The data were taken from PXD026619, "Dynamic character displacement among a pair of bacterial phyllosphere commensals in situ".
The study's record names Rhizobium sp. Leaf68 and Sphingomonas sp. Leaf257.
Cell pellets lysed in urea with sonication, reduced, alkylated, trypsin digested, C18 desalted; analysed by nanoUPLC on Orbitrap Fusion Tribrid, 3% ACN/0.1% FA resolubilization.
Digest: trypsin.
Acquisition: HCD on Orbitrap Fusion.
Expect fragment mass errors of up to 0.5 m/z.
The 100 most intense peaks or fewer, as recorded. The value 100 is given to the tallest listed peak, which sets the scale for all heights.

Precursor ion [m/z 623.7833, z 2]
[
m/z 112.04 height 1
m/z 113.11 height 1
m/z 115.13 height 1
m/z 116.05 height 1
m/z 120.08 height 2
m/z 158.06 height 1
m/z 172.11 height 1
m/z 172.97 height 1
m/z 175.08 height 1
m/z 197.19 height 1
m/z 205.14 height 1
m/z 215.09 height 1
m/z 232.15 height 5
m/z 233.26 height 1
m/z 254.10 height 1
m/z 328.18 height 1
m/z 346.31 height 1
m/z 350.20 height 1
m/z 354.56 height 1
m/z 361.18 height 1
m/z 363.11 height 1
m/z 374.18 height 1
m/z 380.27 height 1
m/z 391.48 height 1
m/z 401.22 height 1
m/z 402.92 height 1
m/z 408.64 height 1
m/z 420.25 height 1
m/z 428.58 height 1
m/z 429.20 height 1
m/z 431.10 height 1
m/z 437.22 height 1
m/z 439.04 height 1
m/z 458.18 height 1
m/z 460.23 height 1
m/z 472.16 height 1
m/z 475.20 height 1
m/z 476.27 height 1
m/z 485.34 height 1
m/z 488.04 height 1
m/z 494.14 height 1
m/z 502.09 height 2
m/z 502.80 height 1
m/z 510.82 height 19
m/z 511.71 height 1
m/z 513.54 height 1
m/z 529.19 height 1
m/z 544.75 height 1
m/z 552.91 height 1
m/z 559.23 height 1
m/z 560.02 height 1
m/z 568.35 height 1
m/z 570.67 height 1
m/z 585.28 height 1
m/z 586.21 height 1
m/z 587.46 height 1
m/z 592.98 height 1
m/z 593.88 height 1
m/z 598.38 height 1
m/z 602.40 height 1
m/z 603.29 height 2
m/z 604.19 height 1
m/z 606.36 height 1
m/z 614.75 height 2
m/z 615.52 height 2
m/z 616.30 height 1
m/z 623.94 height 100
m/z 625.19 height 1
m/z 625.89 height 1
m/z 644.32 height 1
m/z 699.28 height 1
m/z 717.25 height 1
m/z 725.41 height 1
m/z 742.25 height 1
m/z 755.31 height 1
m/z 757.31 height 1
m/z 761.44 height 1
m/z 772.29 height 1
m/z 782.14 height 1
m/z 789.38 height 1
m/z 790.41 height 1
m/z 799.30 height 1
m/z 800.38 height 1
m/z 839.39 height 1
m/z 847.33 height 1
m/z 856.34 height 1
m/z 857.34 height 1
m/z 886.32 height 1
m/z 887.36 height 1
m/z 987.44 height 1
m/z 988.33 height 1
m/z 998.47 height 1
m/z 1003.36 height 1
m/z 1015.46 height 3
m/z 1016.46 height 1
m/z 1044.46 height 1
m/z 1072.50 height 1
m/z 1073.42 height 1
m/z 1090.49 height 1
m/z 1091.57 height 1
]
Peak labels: 175.08 -> y1 +R | 232.15 -> y2 +G | 475.20 -> y4 +NE | 603.29 -> y5 +Q | 437.22 -> y8++ +GGR | 510.82 -> y9++ +F | 374.18 -> b3 +[Gln->pyro-Glu]-QDF | 644.32 -> b6 +GGR | 772.29 -> b7 +Q | 886.32 -> b8 +N | 1015.46 -> b9 +E | 1072.50 -> b10 +G | 158.06 -> y1-NH3 | 215.09 -> y2-NH3 | 586.21 -> y5-NH3 | 799.30 -> y7-NH3 | 856.34 -> y8-NH3 | 987.44 -> a9 | 614.75 -> parent-H2O++ | 615.52 -> parent-NH3++ | 120.08 -> immonium F | 476.27 -> y4 13C | 604.19 -> y5 13C | 800.38 -> y7-NH3 13C | 857.34 -> y8-NH3 13C | 887.36 -> b8 13C | 1016.46 -> b9 13C | 1073.42 -> b10 13C
Peptide: [Gln->pyro-Glu]-QDFGGRQNEGR
How sure: 0.99
Other possibilities: n/a
Modified residues: cyclisation to pyroglutamate on the N-terminus | Error: +2.7 ppm | Matched intensity: 29% | From protein: DUF2171 domain-containing protein (N4G62_07690, A0ABU5LPN5) | Location: 92-102 | Observed mass: 1245.552 Da